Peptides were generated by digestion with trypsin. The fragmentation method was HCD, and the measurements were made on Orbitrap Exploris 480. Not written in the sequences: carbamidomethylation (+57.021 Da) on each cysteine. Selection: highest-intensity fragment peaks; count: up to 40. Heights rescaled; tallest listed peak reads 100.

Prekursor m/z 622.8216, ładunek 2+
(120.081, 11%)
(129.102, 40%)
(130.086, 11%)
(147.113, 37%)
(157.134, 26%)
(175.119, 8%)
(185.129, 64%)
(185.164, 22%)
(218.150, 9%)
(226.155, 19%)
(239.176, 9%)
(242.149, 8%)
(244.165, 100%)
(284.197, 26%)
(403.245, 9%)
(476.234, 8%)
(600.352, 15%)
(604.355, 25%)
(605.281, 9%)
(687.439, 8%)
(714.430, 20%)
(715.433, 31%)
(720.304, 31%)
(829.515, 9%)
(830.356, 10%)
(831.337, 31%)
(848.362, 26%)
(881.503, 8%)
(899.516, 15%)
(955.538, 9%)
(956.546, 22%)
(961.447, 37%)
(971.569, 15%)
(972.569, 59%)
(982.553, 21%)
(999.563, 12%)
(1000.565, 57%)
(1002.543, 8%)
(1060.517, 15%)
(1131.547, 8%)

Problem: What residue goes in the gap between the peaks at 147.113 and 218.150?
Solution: It works out to 71.037, which fits alanine (A) (residue mass 71.037).

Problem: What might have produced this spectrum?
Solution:
1) LAVIQDEEEAK | very high, 99%

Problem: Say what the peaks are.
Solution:
m/z 129.102: y1-H2O
m/z 130.086: y1-NH3
m/z 147.113: y1
m/z 157.134: a2
m/z 185.129: b2
m/z 218.150: y2
m/z 284.197: b3
m/z 476.234: y4
m/z 605.281: y5
m/z 720.304: y6
m/z 830.356: y7-H2O
m/z 831.337: y7-NH3
m/z 848.362: y7
m/z 961.447: y8
m/z 1060.517: y9
m/z 1131.547: y10

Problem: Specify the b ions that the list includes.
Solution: b2 and b3.